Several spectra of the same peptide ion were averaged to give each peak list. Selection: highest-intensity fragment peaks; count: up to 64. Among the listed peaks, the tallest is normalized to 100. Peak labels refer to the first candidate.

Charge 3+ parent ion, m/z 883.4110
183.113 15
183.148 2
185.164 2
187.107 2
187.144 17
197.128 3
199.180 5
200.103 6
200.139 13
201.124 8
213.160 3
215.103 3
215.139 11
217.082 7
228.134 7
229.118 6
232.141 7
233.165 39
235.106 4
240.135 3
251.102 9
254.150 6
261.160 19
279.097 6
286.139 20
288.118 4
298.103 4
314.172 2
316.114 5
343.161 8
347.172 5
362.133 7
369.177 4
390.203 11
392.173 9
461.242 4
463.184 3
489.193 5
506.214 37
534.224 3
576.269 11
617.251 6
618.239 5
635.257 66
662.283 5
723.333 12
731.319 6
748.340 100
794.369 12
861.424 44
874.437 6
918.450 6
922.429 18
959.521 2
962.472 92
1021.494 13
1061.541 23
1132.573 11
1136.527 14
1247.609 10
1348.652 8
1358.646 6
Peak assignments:
int(VT-H2O)	183.113
int(VD-CO)	187.107
int(TI-CO)	187.144
int(TI-H2O)	197.128
int(VT)	201.124
int(VD)	215.103
int(TI)	215.139
int(TD)	217.082
int(Q(+0.98)V)	229.118
y2	232.141
a2	233.165
int(DY-CO)	251.102
b2	261.160
int(DY)	279.097
int(DAV)	286.139
int(TDA)	288.118
int(EAD-H2O)	298.103
int(IEA)	314.172
int(EAD)	316.114
b3	390.203
y3	392.173
b4	461.242
int(EADF)	463.184
y4	506.214
b5	576.269
y5-H2O	617.251
y5	635.257
b6	723.333
y6-NH3	731.319
y6	748.340
b7	794.369
y7	861.424
y8	962.472
y9	1061.541
y10	1132.573
y11	1247.609
y12	1348.652
Suggested sequence: FIEADFAQ(+0.98)VDYTDAVTILENC(+57.02)GR
Chance of being right: 0.99
PTMs: deamidation on Q8 and carbamidomethylation on C21 | Matched intensity: 81% | Bonds covered: 17 of 22 | Source protein: Asparagine--tRNA ligase (asnS, P0A8M0) | Residues: 303-325 | Protein's organism: Escherichia coli | Stretches of unproven order: F1-I2, Q8-Y11, G22-R23

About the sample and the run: Species: Escherichia coli. Ions fragmented via HCD.